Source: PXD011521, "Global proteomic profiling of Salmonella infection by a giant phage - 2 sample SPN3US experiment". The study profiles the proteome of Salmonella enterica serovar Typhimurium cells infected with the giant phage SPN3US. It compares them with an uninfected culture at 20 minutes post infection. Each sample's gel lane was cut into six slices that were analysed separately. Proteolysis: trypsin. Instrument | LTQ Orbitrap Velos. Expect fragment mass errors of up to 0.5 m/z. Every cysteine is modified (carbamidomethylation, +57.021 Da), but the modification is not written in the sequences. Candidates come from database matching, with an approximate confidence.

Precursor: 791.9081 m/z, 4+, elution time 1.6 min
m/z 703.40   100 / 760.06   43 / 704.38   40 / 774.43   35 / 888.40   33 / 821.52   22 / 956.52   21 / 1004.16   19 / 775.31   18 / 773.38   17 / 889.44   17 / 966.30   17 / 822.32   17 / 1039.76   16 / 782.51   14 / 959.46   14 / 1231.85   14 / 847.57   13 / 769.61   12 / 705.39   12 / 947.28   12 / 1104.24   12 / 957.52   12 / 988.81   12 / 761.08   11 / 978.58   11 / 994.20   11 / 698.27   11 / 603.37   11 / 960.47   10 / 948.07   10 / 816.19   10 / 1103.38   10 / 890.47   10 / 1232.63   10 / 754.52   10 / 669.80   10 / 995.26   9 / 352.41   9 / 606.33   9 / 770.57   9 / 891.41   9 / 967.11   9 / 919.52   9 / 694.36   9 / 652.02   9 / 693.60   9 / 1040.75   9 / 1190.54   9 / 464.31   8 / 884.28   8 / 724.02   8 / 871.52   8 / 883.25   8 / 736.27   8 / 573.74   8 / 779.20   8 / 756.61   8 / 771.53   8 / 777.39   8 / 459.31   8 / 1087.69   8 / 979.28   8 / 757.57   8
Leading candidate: ALLTNVHGLNLDNW[Trp->Kynurenin]QAELAQANAPFNLGR
Match probability: 0.80
Interpreted peaks:
352.41,y6^2+
459.31,y4
606.33,y5
703.40,y6
704.38,y6 isotope
736.27,y14^2+
774.43,y7
775.31,y7 isotope
847.57,b15^2+
883.25,b16^2+
888.40,y8
889.44,y8 isotope
919.52,b9
959.46,y9
960.47,y9 isotope
1004.16,b18^2+
1039.76,b19^2+
1087.69,y10
1231.85,b23^2+